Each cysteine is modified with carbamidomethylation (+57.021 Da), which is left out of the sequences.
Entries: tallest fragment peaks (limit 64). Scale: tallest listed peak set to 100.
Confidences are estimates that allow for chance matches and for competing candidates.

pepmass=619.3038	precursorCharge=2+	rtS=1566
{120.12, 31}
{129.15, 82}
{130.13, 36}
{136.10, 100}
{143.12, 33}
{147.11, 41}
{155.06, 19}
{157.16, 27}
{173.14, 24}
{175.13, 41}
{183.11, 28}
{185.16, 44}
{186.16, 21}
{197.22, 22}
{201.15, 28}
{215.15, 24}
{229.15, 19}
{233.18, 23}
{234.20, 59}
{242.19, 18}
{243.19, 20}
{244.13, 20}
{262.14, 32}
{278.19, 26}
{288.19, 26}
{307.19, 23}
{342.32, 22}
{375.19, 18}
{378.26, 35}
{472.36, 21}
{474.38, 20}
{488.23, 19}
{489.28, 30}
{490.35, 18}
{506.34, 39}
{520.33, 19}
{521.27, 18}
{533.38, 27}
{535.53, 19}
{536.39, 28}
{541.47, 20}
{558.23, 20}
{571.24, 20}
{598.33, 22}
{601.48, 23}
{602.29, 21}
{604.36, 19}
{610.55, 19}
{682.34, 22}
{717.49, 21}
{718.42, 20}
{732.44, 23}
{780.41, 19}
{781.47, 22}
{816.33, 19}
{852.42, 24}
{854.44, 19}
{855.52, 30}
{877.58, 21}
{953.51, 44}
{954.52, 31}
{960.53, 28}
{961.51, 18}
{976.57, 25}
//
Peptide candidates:
- YNNNLLQACK | 0.99
Modifications: only the fixed ones; Formula: C52H84N16O17S; Precursor error: +0.8 ppm; Matched intensity: 23%; Bond coverage: 5 of 9
Peaks accounted for:
* 129.15 = y1-H2O
* 147.11 = y1
* 278.19 = b2
* 307.19 = y2
* 375.19 = b3-NH3
* 378.26 = y3
* 488.23 = b4-H2O
* 489.28 = b4-NH3 or y4-NH3
* 506.34 = y4
* 610.55 = p-H2O++
* 732.44 = y6 or b6
* 960.53 = y8
* 961.51 = y8 13C

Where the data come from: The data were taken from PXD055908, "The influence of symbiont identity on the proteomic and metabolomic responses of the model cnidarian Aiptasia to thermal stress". Material from Exaiptasia diaphana was analysed. Sample details: material: host tissue fraction (symbionts removed). The digesting enzyme was trypsin. Mass spectrometer: Orbitrap Fusion Lumos. Fragmentation method: HCD. Expect fragment mass errors of up to 0.5 m/z.